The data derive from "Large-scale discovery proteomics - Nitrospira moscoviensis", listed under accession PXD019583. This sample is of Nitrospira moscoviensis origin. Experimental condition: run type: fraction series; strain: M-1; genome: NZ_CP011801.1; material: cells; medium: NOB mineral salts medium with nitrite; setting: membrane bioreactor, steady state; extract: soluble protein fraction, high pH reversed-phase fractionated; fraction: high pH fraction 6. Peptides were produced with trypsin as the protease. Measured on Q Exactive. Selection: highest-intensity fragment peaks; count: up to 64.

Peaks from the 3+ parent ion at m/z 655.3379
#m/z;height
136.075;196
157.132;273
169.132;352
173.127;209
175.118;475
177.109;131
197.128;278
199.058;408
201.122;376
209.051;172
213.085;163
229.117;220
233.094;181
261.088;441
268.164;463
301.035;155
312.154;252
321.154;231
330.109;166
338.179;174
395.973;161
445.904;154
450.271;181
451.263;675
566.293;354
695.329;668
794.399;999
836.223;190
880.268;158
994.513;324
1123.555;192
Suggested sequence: MESLPVALESLVEDIYR [99%]
PTMs: none | Theoretical neutral mass: 1962.9972 Da | Precursor mass error: -2.7 ppm | Explained intensity: 74% | Bond coverage: 9 of 16 | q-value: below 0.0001 | Protein match: histidine kinase (cztS, A0A0K2G7R8) | Protein's organism: Nitrospira moscoviensis | Neutral mass: 1962.992 Da | Residues the ladder does not order: M1-E2, S3-L8, S10-L11
Fragment annotation:
m/z 136.075: immonium Y
m/z 169.132: int(PV-CO)
m/z 173.127: int(SL-CO)
m/z 175.118: y(1)
m/z 197.128: int(PV)
m/z 201.122: int(SL)
m/z 229.117: int(VE)
m/z 233.094: a(2)
m/z 261.088: b(2)
m/z 268.164: int(PVA)
m/z 321.154: y(2)-NH3
m/z 330.109: b(3)-H2O
m/z 338.179: y(2)
m/z 451.263: y(3)
m/z 566.293: y(4)
m/z 695.329: y(5)
m/z 794.399: y(6)
m/z 994.513: y(8)
m/z 1123.555: y(9)